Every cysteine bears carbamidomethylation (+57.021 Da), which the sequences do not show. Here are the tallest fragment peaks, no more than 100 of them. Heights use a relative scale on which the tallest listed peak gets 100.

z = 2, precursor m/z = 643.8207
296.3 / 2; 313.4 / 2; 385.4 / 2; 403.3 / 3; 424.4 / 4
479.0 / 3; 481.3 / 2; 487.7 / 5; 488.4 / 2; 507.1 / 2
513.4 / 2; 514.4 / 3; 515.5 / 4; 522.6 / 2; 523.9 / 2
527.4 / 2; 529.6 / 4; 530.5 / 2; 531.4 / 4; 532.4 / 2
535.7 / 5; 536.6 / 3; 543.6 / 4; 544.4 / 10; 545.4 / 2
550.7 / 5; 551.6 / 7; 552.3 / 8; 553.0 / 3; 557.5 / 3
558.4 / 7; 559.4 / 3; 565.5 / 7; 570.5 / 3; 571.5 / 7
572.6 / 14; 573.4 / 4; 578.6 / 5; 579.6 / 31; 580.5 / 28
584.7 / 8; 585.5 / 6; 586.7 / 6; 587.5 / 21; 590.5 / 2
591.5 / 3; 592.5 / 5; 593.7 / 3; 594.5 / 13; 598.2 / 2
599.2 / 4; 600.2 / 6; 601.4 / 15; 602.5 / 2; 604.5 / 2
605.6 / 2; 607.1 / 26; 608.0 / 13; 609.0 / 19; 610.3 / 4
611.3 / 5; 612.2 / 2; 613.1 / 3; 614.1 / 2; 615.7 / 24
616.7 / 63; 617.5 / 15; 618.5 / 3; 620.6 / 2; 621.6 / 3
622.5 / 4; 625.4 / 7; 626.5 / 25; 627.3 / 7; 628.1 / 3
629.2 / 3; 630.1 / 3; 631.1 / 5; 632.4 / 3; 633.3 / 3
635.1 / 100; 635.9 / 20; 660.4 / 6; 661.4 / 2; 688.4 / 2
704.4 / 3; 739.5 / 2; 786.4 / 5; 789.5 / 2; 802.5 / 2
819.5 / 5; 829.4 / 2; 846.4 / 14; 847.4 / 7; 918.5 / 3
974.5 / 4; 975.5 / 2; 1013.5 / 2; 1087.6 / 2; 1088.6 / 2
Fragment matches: {"y3 +QQK": 403.3, "y4 +Q": 531.4, "y5 +E": 660.4, "y6 +E": 789.5, "y7 +G": 846.4, "y8 +Q": 974.5, "y9 +L": 1087.6, "y9^2+": 544.4, "y10^2+ +A": 579.6, "b3-NH3": 296.3, "b6-NH3": 610.3, "prec-H2O^2+": 635.1, "y5 13C": 661.4, "y7 13C": 847.4, "y8 13C": 975.5, "y9 13C": 1088.6}
Proposed peptide: QALQGEEQQQK
Estimated probability: 99%
Runners-up: none close
Molecular formula: C52H87N17O21
Monoisotopic mass: 1285.6262 Da
Precursor error: +0.5 ppm
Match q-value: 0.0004

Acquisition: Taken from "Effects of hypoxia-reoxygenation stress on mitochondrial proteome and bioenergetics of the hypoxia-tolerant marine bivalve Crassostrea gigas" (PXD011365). The biological material was derived from Magallana gigas. Sample conditions: material: gill mitochondria; extract: phosphoprotein-enriched mitochondrial proteins. Digestion was done with trypsin. Fragment m/z values are accurate only to about 0.5.